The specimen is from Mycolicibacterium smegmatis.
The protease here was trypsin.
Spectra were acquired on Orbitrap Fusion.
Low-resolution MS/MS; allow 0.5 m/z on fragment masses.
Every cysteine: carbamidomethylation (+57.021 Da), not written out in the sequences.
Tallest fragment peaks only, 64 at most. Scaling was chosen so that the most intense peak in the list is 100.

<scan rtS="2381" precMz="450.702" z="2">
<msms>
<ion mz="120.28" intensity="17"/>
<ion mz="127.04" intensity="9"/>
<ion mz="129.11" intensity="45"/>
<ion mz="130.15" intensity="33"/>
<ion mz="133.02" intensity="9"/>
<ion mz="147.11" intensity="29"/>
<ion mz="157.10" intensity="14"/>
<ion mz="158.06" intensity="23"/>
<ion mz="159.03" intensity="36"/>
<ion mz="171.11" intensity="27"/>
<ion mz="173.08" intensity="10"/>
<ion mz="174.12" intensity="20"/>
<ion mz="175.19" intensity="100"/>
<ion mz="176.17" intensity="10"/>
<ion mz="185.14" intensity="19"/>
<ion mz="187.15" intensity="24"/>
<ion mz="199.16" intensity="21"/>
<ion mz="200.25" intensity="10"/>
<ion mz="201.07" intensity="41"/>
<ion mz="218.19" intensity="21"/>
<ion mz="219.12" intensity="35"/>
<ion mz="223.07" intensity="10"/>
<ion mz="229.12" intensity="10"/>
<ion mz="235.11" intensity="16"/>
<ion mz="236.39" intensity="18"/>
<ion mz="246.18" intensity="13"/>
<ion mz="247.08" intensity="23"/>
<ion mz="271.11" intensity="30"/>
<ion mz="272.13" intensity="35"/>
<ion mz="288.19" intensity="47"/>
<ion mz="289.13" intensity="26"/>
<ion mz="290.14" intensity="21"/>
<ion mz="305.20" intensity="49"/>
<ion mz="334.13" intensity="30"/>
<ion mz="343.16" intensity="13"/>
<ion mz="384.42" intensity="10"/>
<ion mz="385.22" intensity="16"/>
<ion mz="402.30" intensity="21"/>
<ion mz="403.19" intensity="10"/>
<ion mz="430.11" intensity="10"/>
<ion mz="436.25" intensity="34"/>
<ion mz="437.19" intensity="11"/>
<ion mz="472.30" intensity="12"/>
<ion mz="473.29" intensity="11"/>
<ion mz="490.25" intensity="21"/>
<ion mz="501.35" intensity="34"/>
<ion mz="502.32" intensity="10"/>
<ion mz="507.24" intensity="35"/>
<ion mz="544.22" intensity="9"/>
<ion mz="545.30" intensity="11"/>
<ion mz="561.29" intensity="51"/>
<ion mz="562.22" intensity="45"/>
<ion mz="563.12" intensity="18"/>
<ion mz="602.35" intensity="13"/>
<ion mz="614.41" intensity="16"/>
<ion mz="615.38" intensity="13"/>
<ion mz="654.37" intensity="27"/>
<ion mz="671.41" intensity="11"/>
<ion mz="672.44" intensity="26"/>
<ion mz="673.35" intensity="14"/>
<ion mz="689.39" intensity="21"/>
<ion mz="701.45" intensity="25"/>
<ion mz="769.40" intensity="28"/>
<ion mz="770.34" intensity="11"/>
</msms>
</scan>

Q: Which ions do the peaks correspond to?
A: 129.11 [y1-H2O]; 147.11 [y1]; 218.19 [y2]; 219.12 [a2]; 229.12 [b2-H2O]; 247.08 [b2]; 305.20 [y3]; 385.22 [y7^2+]; 436.25 [y4]; 437.19 [y4 isotope]; 490.25 [y5-NH3]; 507.24 [y5]; 654.37 [y6]; 769.40 [y7]; 770.34 [y7 isotope]

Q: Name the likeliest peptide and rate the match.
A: MDFAMSAK
Confidence: 0.99

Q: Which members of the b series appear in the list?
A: b2.

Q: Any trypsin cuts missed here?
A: No missed cleavages.

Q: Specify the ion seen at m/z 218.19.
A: m/z 218.19: y2, the last 2 residues (AK), charge 1+.